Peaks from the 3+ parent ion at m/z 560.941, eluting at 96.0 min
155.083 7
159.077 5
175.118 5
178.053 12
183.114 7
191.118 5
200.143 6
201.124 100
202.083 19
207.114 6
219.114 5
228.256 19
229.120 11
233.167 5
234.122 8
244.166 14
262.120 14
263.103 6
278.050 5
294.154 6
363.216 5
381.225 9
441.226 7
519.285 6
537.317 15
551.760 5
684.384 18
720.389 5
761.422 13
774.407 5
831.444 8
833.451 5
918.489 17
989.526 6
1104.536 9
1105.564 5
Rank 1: DLSNFDASFFGVHPK (prob. 99%)
Elemental formula: C78H109N19O23 | Theoretical neutral mass: 1679.7944 Da | Share of listed intensity explained: 64% | Backbone bonds with an ion: 8 of 14 | Measured neutral mass: 1679.801 Da
Peak labels:
| m/z | ion |
|---|---|
| 244.166 | y_2 |
| 381.225 | y_3 |
| 191.118 | y_3²⁺ |
| 537.317 | y_5 |
| 684.384 | y_6 |
| 831.444 | y_7 |
| 918.489 | y_8 |
| 989.526 | y_9 |
| 229.120 | b_2 |
| 363.216 | y_3-H2O |
| 201.124 | a_2 |
| 159.077 | int. AS |
| 202.083 | int. SN |
| 262.120 | int. NF |
| 263.103 | int. FD |
| 441.226 | int. FGVH |

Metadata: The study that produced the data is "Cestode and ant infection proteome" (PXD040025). The biological source of the sample is Temnothorax nylanderi. Enzyme used for proteolysis: trypsin. Spectra from Q Exactive HF, fragmentation method HCD.